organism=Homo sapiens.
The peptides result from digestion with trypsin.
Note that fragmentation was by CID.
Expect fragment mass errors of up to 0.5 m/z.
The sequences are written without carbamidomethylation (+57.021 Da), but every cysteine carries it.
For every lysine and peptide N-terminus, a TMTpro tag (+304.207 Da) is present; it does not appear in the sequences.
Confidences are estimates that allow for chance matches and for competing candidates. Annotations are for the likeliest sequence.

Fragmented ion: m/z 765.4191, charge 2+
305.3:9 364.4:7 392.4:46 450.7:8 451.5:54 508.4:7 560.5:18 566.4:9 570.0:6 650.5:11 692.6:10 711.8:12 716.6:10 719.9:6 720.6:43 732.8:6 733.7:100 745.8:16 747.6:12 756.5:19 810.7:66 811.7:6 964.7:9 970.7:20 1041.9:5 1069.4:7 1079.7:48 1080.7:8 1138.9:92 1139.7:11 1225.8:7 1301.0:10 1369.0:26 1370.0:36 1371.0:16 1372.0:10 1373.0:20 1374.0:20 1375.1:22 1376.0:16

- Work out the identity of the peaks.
  451.5 is y1; 566.4 is y2; 810.7 is y4; 970.7 is y5; 1041.9 is y6; 1138.9 is y7; 570.0 is y7(2+); 392.4 is b1; 560.5 is b3; 720.6 is b4; 964.7 is b6; 1079.7 is b7; 364.4 is a1; 692.6 is a4; 756.5 is precursor-18(2+); 811.7 is y4 13C; 1080.7 is b7 13C; 1139.7 is y7 13C

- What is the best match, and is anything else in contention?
  SPACPFDK - almost certain

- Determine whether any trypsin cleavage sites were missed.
  Missed cleavages: none.

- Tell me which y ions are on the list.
  y1, y2, y4, y5, y6 and y7.

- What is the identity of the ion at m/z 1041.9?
  What appears at m/z 1041.9 is y6, namely the last 6 residues (ACPFDK), charge 1+.

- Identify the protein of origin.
  Transcription regulator protein BACH2 (BACH2, Q9BYV9), residues 367 to 374.